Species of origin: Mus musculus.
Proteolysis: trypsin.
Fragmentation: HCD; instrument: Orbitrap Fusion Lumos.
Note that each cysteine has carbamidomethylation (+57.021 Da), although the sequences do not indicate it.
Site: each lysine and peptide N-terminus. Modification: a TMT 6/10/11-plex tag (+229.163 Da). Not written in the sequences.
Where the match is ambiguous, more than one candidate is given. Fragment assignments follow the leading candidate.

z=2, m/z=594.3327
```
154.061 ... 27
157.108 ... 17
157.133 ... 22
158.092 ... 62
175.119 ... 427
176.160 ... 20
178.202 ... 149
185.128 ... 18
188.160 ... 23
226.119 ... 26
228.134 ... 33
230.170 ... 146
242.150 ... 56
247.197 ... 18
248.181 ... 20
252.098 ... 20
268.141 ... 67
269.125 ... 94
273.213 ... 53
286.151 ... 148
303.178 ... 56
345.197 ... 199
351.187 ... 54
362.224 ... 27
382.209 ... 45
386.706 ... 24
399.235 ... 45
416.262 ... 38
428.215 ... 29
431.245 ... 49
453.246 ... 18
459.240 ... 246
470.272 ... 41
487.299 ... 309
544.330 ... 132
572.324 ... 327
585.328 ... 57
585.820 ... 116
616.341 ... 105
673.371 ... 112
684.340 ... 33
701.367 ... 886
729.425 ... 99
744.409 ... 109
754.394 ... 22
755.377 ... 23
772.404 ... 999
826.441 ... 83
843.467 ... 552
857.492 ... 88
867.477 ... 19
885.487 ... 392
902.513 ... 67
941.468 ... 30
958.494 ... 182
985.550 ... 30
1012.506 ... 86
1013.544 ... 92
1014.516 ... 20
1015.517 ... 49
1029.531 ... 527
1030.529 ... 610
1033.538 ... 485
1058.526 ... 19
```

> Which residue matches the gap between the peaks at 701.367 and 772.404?
Here the gap is 71.037, a match for alanine (A) with its residue mass of 71.037.

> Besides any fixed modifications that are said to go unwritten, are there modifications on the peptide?
No, there is none to report.

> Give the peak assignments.
157.108: y1-H2O | 157.133: int. AL-CO | 158.092: y1-NH3 | 175.119: y1 | 185.128: int. AL | 228.134: int. NL | 230.170: whole tag | 242.150: int. LQ | 286.151: y2-NH3 | 303.178: y2 | 345.197: b1 | 399.235: y3-NH3 | 416.262: y3 | 428.215: int. NLEA | 431.245: a2 | 459.240: b2 | 470.272: y4-NH3 | 487.299: y4 | 544.330: a3 | 572.324: b3 | 585.328: precursor-H2O²⁺ | 585.820: precursor-NH3²⁺ | 616.341: y5 | 673.371: a4 | 684.340: b4-NH3 | 701.367: b4 | 729.425: y6 | 744.409: a5 | 754.394: b5-H2O | 755.377: b5-NH3 | 772.404: b5 | 826.441: y7-NH3 | 843.467: y7 | 857.492: a6 | 867.477: b6-H2O | 885.487: b6 | 985.550: a7 | 1013.544: b7

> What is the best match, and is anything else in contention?
DNLEALQR - firm

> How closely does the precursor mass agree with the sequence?
The theoretical value, m/z 594.3327, yields a relative error of 0.0 ppm.

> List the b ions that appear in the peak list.
b1, b2, b3, b4, b5, b6 and b7.

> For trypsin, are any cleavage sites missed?
Zero missed sites.

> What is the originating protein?
Microsomal triglyceride transfer protein large subunit (Mttp, O08601), residues 114 to 121.